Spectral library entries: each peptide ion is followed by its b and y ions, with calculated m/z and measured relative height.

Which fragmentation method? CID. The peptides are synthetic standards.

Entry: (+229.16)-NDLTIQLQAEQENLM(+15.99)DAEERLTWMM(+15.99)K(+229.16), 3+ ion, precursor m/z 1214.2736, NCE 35
459.240  50% <b2>; 770.397  100% <y10^2>; 786.456  17% <b5>;
914.514  33% <b6>; 1014.991  33% <y14^2>; 1027.599  33% <b7>;
1054.563  17% <y6>; 1079.513  17% <y15^2>; 1143.542  33% <y16^2>;
1155.657  33% <b8>; 1243.582  33% <y18^2>; 1355.737  33% <b10>;
1428.182  17% <y21^2>; 1484.724  17% <y22^2>; 1535.248  17% <y23^2>;
1559.755  50% <b24^2>; 1591.790  33% <y24^2>

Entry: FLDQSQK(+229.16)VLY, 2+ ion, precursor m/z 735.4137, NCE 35
261.160  2% <b2>; 295.165  4% <y2>; 376.187  4% <b3>;
394.234  2% <y3>; 440.279  1% <y5^2>; 504.245  3% <b4>;
538.801  9% <b7^2>; 547.824  1% <y7^2>; 588.335  47% <b8^2>;
591.277  2% <b5>; 605.337  3% <y8^2>; 644.877  100% <b9^2>;
661.880  1% <y9^2>; 719.336  5% <b6>; 751.492  7% <y4>;
879.550  4% <y5>; 966.582  8% <y6>; 1076.594  9% <b7>;
1094.641  2% <y7>; 1175.662  12% <b8>; 1209.668  3% <y8>

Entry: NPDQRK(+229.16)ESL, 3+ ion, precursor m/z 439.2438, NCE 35
132.102  7% <y1>; 212.103  7% <b2>; 219.134  31% <y2>;
306.148  7% <b5^2>; 327.130  17% <b3>; 348.177  14% <y3>;
353.221  7% <y4^2>; 431.271  83% <y5^2>; 484.777  7% <b6^2>;
495.301  100% <y6^2>; 549.299  21% <b7^2>; 552.814  55% <y7^2>;
592.815  21% <b8^2>; 601.341  41% <y8^2>; 705.434  10% <y4>

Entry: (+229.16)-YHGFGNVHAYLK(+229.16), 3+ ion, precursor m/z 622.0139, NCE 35
294.161  1% <b3^2>; 367.695  2% <b4^2>; 376.276  26% <y1>;
393.234  5% <b1>; 396.206  2% <b5^2>; 430.763  18% <y5^2>;
453.227  36% <b6^2>; 480.297  7% <y6^2>; 489.360  37% <y2>;
502.761  22% <b7^2>; 530.292  7% <b2>; 537.319  2% <y7^2>;
565.830  7% <y8^2>; 571.291  49% <b8^2>; 587.314  100% <b3>;
606.809  52% <b9^2>; 639.364  2% <y9^2>; 652.423  70% <y3>;
667.875  7% <y10^2>; 688.341  32% <b10^2>; 723.460  61% <y4>;
734.382  5% <b4>; 736.404  7% <y11^2>; 744.883  15% <b11^2>;
791.404  5% <b5>; 860.519  16% <y5>; 905.447  8% <b6>;
1004.515  32% <b7>

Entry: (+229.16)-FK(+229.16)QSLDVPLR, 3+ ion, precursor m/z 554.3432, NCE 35
175.119  3% <y1>; 367.752  3% <b2^2>; 377.239  1% <b1>;
385.256  2% <y3>; 431.781  4% <b3^2>; 475.297  4% <b4^2>;
484.324  55% <y4>; 531.839  3% <b5^2>; 589.353  100% <b6^2>;
599.351  2% <y5>; 638.887  13% <b7^2>; 642.896  4% <y9^2>;
687.413  7% <b8^2>; 743.955  10% <b9^2>; 799.467  2% <y7>

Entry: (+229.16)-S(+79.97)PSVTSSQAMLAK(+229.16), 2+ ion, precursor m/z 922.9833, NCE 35
376.276  37% <y1>; 397.169  48% <b1>; 445.770  3% <y6^2>;
447.313  17% <y2>; 489.286  6% <y7^2>; 494.221  2% <b2>;
532.802  3% <y8^2>; 560.397  17% <y3>; 581.253  2% <b3>;
583.326  2% <y9^2>; 676.376  3% <y11^2>; 680.322  5% <b4>;
691.437  17% <y4>; 724.903  5% <y12^2>; 762.474  22% <y5>;
781.369  7% <b5>; 868.401  11% <b6>; 890.533  100% <y6>;
955.434  1% <b7>; 977.565  16% <y7>; 1064.597  24% <y8>;
1083.492  5% <b8>; 1154.529  6% <b9>; 1165.645  59% <y9>;
1264.713  14% <y10>; 1285.570  8% <b10>; 1351.745  2% <y11>;
1398.654  8% <b11>; 1448.798  100% <y12>; 1469.691  11% <b12>

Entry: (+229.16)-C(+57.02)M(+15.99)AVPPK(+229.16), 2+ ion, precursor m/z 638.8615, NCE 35
376.276  33% <y1>; 390.201  9% <b1>; 473.328  10% <y2>;
537.236  5% <b2>; 570.381  100% <y3>; 608.273  27% <b3>;
669.450  10% <y4>; 707.342  71% <b4>; 740.487  5% <y5>;
804.395  1% <b5>; 887.522  3% <y6>

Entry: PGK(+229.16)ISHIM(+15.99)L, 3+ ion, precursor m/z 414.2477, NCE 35
132.102  5% <y1>; 155.081  5% <b2>; 256.673  23% <b3^2>;
279.137  20% <y2>; 313.215  20% <b4^2>; 356.731  5% <b5^2>;
365.202  7% <y6^2>; 392.221  18% <y3>; 425.261  45% <b6^2>;
481.803  77% <b7^2>; 512.339  9% <b3>; 529.280  5% <y4>;
543.831  18% <y7^2>; 555.321  100% <b8^2>; 572.341  36% <y8^2>;
616.312  14% <y5>; 625.423  5% <b4>; 729.396  5% <y6>

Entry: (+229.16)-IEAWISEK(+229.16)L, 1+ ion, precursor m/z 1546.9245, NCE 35
472.297  11% <b2>; 489.360  10% <y2>; 543.334  15% <b3>;
618.402  5% <y3>; 705.434  31% <y4>; 729.413  38% <b4>;
818.518  16% <y5>; 842.497  41% <b5>; 929.529  15% <b6>;
1004.598  18% <y6>; 1058.572  26% <b7>; 1075.635  42% <y7>;
1204.677  23% <y8>; 1415.830  100% <b8>

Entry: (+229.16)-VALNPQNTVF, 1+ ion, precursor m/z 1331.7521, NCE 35
400.276  8% <b2>; 513.360  13% <b3>; 627.403  62% <b4>;
705.357  10% <y6>; 724.456  4% <b5>; 819.400  3% <y7>;
852.514  13% <b6>; 932.484  2% <y8>; 966.557  26% <b7>;
1003.521  3% <y9>; 1067.605  43% <b8>; 1166.673  100% <b9>

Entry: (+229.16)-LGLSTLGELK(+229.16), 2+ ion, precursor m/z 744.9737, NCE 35
343.254  45% <b1>; 376.276  50% <y1>; 400.276  42% <b2>;
488.797  5% <y7^2>; 489.360  87% <y2>; 513.360  66% <b3>;
573.850  2% <y9^2>; 600.392  42% <b4>; 618.402  22% <y3>;
675.424  100% <y4>; 701.440  54% <b5>; 788.508  53% <y5>;
814.524  61% <b6>; 871.545  19% <b7>; 889.556  45% <y6>;
976.588  89% <y7>; 1000.588  80% <b8>; 1089.672  19% <y8>;
1113.672  38% <b9>; 1146.693  99% <y9>

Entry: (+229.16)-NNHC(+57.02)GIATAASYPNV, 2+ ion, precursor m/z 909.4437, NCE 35
329.182  74% <y3>; 458.256  4% <b2>; 492.245  21% <y4>;
498.748  19% <b7^2>; 549.272  15% <b8^2>; 579.277  4% <y5>;
584.790  28% <b9^2>; 595.315  13% <b3>; 620.309  74% <b10^2>;
650.314  6% <y6>; 663.825  47% <b11^2>; 721.352  11% <y7>;
737.841  4% <y14^2>; 745.356  26% <b12^2>; 755.346  11% <b4>;
793.883  13% <b13^2>; 812.367  9% <b5>; 822.399  13% <y8>;
850.904  68% <b14^2>; 893.436  11% <y9>; 925.451  26% <b6>;
996.488  28% <b7>; 1097.536  17% <b8>; 1168.573  32% <b9>;
1223.573  2% <y12>; 1239.610  51% <b10>; 1326.642  26% <b11>;
1360.631  2% <y13>; 1489.706  100% <b12>

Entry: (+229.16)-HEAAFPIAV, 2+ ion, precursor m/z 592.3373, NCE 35
319.677  1% <b4^2>; 393.211  10% <b5^2>; 399.260  23% <y4>;
441.737  28% <b6^2>; 498.279  62% <b7^2>; 533.798  100% <b8^2>;
546.329  5% <y5>; 567.309  2% <b3>; 638.346  8% <b4>;
785.414  58% <b5>; 995.551  3% <b7>

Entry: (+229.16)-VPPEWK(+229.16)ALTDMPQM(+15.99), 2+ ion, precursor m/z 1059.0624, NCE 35
329.239  19% <b1>; 391.165  19% <y3>; 426.291  2% <b2>;
522.205  19% <y4>; 523.344  4% <b3>; 652.387  9% <b4>;
690.426  7% <b8^2>; 733.373  2% <y10^2>; 738.280  3% <y6>;
740.950  7% <b9^2>; 797.894  4% <y11^2>; 798.464  100% <b10^2>;
838.466  3% <b5>; 846.420  2% <y12^2>; 851.364  1% <y7>;
863.984  79% <b11^2>; 894.947  78% <y13^2>; 912.510  11% <b12^2>;
922.401  3% <y8>; 976.539  37% <b13^2>; 1195.724  8% <b6>;
1266.761  8% <b7>; 1279.659  3% <y9>; 1379.845  10% <b8>;
1465.738  7% <y10>; 1480.893  5% <b9>; 1594.781  4% <y11>;
1595.920  33% <b10>; 1691.833  2% <y12>; 1726.960  31% <b11>;
1788.886  37% <y13>